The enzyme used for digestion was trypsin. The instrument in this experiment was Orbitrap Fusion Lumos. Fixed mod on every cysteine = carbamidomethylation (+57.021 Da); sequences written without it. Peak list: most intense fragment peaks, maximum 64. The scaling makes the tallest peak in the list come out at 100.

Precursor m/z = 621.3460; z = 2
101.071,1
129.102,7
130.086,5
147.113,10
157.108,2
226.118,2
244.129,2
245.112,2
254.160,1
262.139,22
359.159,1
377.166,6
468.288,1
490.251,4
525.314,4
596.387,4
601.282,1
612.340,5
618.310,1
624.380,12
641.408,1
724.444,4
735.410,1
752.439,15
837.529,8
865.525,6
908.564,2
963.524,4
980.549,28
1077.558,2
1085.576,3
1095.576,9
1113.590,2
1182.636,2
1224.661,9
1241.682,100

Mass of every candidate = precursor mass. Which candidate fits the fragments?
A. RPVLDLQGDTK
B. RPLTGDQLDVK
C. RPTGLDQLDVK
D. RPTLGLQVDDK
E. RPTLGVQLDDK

Answer: E, RPTLGVQLDDK. The number of matched b and y ions is 4 for A, 6 for B, 5 for C, 10 for D and 14 for E.

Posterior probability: 99%
Interpreted peaks:
ion	m/z
Q immonium	101.071
y1-H2O	129.102
y1-NH3	130.086
y1	147.113
y2-H2O	244.129
y2-NH3	245.112
b2	254.160
y2	262.139
y3-H2O	359.159
y3	377.166
b4	468.288
y4	490.251
b5	525.314
a6	596.387
y5-NH3	601.282
prec-H2O²⁺	612.340
y5	618.310
b6	624.380
a7	724.444
b7-NH3	735.410
b7	752.439
a8	837.529
b8	865.525
b9-NH3	963.524
b9	980.549
b10-H2O	1077.558
y10	1085.576
b10	1095.576
prec	1241.682